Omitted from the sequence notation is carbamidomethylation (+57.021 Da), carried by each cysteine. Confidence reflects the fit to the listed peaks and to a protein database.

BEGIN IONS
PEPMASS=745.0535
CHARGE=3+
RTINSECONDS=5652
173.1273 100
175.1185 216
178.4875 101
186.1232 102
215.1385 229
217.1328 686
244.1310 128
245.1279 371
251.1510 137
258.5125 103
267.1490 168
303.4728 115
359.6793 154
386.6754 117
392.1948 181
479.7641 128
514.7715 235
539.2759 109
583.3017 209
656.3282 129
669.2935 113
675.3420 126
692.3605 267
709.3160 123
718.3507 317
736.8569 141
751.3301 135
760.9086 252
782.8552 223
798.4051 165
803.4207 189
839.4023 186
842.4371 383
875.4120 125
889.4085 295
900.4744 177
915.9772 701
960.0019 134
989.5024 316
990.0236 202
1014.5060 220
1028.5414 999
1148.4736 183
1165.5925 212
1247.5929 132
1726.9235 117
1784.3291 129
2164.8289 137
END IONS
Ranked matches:
* SAPFFYEILHPEASKGNAVR | probable, 90%
Modifications: none; Formula: C103H153N27O29; Theoretical neutral mass: 2232.1328 Da; Explained intensity: 38%; Bonds covered: 8 of 19; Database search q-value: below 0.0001; Order taken from the database: S1-A2, E7-L9, P11-V19
Ions assigned: y1 (175.12); internal PFF (392.19); y10^2 (514.77); y11^2 (583.30); y18^3 (692.36); y14^2 (760.91); y15^2 (842.44); y16^2 (915.98); y17^2 (989.50); y10 (1028.54); y11 (1165.59)

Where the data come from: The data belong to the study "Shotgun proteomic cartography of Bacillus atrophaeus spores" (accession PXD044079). The biological source of the sample is Bacillus atrophaeus ATCC 9372. Sample conditions: strain: ATCC 9372; material: spores; extract: SDS-PAGE single band, trypsin digest. Proteolysis: trypsin. Data acquired on Q Exactive HF.